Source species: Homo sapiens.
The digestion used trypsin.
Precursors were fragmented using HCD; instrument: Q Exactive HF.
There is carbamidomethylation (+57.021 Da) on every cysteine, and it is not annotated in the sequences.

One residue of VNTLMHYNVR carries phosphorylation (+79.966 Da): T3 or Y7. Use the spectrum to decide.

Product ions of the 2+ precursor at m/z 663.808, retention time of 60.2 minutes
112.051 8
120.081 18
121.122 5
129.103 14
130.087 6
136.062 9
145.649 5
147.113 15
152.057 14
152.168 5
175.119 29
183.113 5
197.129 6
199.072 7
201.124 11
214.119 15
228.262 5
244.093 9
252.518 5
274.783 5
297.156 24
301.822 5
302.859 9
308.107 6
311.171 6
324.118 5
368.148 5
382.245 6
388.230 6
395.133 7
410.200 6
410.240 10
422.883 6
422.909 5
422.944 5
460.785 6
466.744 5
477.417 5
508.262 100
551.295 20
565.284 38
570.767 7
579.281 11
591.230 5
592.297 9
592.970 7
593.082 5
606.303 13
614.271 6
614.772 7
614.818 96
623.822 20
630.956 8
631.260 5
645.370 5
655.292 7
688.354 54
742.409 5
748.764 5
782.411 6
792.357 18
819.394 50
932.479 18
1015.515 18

Result: site T3, VNT[Phospho]LMHYNVR. y4 at 551.295, y5 at 688.354 and y6 at 819.394 will fit T3 but will not fit Y7.

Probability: 99%
Fragment ions:
175.119 y1 +R
388.230 y3 +NV
551.295 y4 +Y
688.354 y5 +H
819.394 y6 +M
410.200 y6^2+
932.479 y7 +L
466.744 y7^2+
614.271 y9^2+ +NT[Phospho]
214.119 b2 +VN
395.133 b3 +T[Phospho]
1015.515 y8-H3PO4
508.262 y8-H3PO4^2+
565.284 y9-H3PO4^2+
297.156 b3-H3PO4
410.240 b4-H3PO4
614.818 precursor-H3PO4^2+
655.292 precursor-NH3^2+
614.772 y9^2+ isotope